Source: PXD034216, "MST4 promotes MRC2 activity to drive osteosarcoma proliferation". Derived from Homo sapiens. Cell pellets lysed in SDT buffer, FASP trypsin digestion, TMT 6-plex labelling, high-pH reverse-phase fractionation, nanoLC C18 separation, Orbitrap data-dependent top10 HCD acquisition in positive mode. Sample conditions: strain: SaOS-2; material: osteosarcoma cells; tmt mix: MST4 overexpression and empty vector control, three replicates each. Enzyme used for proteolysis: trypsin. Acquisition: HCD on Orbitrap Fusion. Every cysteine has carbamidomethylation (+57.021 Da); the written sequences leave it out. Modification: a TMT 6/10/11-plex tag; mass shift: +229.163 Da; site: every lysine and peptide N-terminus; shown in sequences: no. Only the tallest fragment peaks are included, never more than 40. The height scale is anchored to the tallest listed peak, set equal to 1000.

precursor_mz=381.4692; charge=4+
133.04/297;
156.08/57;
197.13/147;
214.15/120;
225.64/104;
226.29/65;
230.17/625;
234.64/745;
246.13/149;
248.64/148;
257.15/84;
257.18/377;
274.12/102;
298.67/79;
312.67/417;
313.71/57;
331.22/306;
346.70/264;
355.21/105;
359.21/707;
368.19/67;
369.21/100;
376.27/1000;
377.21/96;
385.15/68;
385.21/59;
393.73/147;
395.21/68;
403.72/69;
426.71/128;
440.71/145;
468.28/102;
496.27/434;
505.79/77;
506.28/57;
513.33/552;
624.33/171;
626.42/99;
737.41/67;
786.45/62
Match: EHQICIHK
Match confidence: 99%
Lower-ranked matches: none
Mods: only the fixed ones
Calculated mass: 1521.8492 Da
Share of listed intensity explained: 71%
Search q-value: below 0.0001
Protein: Autophagy-related protein 9A (ATG9A, Q7Z3C6)
Location: 193-200
Protein's organism: Homo sapiens
Precursor neutral mass: 1521.848 Da
What each peak is: 376.27 [y1], 359.21 [b1], 230.17 [whole tag], 513.33 [y2], 496.27 [b2], 312.67 [b3++], 331.22 [a1], 133.04 [imm(C(cam))], 624.33 [b3], 246.13 [IC-CO internal], 248.64 [b2++], 393.73 [y4++], 440.71 [b5-NH3++], 225.64 [y5++++], 274.12 [IC internal], 468.28 [a2], 369.21 [b4++], 626.42 [y3], 377.21 [precursor-NH3++++], 505.79 [y6-NH3++], 737.41 [b4], 786.45 [y4], 385.21 [y4-NH3++], 313.71 [y3++]